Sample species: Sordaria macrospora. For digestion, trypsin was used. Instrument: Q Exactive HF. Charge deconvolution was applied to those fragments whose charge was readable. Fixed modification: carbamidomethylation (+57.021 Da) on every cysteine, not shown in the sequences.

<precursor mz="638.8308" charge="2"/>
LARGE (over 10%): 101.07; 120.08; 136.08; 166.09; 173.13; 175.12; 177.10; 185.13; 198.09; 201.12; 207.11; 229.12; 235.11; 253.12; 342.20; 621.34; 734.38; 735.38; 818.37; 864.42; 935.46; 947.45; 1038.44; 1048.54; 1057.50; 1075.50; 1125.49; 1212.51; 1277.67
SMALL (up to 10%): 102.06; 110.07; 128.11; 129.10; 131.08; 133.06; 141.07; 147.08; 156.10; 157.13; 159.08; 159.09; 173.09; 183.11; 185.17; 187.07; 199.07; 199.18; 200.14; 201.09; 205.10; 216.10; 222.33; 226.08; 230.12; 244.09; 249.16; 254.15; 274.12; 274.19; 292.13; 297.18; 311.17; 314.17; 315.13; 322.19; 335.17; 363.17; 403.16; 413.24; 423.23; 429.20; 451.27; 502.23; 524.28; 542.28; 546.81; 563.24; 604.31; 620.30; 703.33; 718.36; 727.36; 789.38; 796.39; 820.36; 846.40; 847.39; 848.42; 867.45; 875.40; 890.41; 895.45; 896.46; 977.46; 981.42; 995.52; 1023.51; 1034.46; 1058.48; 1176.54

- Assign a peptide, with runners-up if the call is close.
    DIIAENPTTFR 99%

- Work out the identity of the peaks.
  - 175.12: y1
- 322.19: y2
- 423.23: y3
- 524.28: y4
- 621.34: y5
- 311.17: y5++
- 735.38: y6
- 864.42: y7
- 935.46: y8
- 1048.54: y9
- 229.12: b2
- 342.20: b3
- 413.24: b4
- 542.28: b5
- 604.31: y5-NH3
- 718.36: y6-NH3
- 846.40: y7-H2O
- 847.39: y7-NH3
- 201.12: a2
- 157.13: int(IA-CO)
- 173.09: int(AE-CO)
- 185.13: int(IA)
- 201.09: int(AE)
- 216.10: int(EN-CO)
- 226.08: int(EN-H2O)
- 244.09: int(EN)
- 314.17: int(IAE)
- 315.13: int(AEN)
- 102.06: immonium E
- 120.08: immonium F

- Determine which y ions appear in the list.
  y1, y2, y3, y4, y5, y6, y7, y8 and y9.

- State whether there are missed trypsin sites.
  Zero missed sites.